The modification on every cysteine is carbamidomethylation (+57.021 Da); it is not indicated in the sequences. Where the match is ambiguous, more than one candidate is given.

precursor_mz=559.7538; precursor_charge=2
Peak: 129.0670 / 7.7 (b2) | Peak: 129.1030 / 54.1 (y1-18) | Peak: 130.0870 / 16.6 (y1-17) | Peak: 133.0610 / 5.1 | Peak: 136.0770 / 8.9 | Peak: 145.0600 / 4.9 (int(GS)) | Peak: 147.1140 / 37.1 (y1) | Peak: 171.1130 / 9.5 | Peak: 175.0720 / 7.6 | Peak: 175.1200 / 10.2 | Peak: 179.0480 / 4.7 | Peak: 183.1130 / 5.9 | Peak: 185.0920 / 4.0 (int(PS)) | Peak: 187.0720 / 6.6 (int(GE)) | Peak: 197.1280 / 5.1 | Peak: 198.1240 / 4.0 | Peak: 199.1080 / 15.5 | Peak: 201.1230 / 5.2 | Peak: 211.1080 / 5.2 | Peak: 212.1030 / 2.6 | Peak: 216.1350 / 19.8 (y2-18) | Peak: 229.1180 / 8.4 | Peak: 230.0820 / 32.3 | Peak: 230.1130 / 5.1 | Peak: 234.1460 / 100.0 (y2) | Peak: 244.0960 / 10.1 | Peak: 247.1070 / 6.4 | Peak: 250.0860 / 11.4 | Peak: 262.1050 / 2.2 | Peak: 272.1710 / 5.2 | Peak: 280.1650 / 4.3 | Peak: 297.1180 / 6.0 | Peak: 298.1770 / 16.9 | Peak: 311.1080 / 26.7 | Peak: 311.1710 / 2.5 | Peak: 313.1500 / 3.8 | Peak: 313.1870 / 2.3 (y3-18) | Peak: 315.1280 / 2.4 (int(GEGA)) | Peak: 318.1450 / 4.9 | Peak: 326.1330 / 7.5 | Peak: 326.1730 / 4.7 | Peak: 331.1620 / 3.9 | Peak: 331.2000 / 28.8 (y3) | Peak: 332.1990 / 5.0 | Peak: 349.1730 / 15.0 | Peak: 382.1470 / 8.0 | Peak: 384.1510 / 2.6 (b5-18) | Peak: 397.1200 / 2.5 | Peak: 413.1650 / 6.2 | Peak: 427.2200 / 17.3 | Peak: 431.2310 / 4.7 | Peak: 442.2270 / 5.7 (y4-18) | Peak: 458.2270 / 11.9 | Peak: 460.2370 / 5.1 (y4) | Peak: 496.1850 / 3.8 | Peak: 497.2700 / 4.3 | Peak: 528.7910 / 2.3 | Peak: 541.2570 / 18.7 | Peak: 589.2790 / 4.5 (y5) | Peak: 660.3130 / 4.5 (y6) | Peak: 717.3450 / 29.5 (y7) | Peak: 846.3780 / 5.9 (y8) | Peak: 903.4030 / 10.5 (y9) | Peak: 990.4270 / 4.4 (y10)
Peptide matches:
  AGSGEGAEEPSK - secure, 99%
Molecular formula: C44H71N13O21; Calculated mass: 1117.4887 Da; Matched intensity: 50%; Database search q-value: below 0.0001; Precursor neutral mass: 1117.493 Da

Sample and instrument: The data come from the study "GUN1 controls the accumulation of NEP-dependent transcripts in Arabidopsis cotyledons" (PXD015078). The sample comes from Arabidopsis thaliana. Recorded for this sample: strain: Col-0; genotype: wild type; material: seedlings (cotyledons); treatment: lincomycin; time: 6 days after sowing; extract: soluble protein fraction. Enzymatic digestion was performed using trypsin. Run on Q Exactive.